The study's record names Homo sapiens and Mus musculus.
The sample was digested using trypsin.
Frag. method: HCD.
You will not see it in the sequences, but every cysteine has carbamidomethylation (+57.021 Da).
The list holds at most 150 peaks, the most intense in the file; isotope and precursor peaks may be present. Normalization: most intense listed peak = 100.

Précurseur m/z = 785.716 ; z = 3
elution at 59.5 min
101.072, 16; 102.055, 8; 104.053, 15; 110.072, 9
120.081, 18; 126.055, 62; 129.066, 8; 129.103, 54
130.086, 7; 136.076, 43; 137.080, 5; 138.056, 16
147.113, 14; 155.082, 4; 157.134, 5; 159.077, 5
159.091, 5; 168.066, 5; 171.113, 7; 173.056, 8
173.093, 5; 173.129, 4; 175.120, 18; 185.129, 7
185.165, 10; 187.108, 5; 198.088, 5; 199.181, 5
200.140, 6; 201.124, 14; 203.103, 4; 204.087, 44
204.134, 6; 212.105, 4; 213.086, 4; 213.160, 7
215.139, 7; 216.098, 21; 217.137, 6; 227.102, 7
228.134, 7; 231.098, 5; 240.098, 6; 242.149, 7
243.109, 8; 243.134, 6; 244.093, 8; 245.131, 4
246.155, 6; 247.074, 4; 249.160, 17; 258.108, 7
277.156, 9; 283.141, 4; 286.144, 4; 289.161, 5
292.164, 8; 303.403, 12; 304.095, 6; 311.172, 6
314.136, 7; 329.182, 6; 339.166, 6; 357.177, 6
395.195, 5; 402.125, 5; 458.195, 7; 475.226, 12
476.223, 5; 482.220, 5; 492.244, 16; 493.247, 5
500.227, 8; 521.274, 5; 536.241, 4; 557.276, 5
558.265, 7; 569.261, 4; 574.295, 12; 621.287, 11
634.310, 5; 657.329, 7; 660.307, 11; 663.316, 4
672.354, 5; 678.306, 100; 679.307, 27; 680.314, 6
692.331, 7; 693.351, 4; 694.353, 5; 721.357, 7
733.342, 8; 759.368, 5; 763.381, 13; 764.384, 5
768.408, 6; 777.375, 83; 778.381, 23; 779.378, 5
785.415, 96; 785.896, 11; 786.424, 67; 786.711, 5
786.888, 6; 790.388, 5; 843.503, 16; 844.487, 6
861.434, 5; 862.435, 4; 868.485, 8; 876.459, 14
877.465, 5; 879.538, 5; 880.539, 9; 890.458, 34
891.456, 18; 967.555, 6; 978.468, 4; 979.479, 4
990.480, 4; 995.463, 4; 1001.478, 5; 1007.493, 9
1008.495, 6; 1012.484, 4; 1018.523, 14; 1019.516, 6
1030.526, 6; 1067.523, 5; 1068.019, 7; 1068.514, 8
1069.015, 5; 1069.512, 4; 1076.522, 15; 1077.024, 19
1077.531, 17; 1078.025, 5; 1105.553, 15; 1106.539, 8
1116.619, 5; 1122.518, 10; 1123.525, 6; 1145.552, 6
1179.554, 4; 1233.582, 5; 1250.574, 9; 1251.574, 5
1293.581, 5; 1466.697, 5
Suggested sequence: YKGTAGNALMDGASQLVGEN[HexNAc]R (0.90)
Elemental formula: C97H159N29O37S | Theoretical neutral mass: 2354.1172 Da | Share of listed intensity explained: 40% | Observed mass: 2354.126 Da | Residues the ladder does not order: Y1-K2, G3-A5, G6-N7
Fragment assignments: 101.072 -> imm Q, 102.055 -> imm E, 104.053 -> imm M, 136.076 -> imm Y, 137.080 -> imm Y iso1, 175.120 -> y1, 198.088 -> internal GAS-H2O, 216.098 -> internal GAS, 243.109 -> internal AGN, 244.093 -> internal DGA, 292.164 -> b2, 304.095 -> internal MDG, 311.172 -> internal SQL-H2O, 329.182 -> internal SQL, 492.244 -> y2, 493.247 -> y2 iso1, 521.274 -> b5, 621.287 -> y3, 660.307 -> y4-H2O, 678.306 -> y4, 679.307 -> y4 iso1, 680.314 -> y4 iso2, 692.331 -> b7, 733.342 -> b15^2, 759.368 -> y5-H2O, 763.381 -> b8, 764.384 -> b8 iso1, 777.375 -> y5, 778.381 -> y5 iso1, 779.378 -> y5 iso2, 876.459 -> b9, 877.465 -> b9 iso1, 890.458 -> y6, 891.456 -> y6 iso1, 990.480 -> b10-NH3, 995.463 -> y18-NH3^2, 1001.478 -> y7-NH3, 1007.493 -> b10, 1008.495 -> b10 iso1, 1018.523 -> y7, 1105.553 -> y8, 1122.518 -> b11, 1123.525 -> b11 iso1, 1179.554 -> b12, 1233.582 -> b13-NH3, 1250.574 -> b13, 1251.574 -> b13 iso1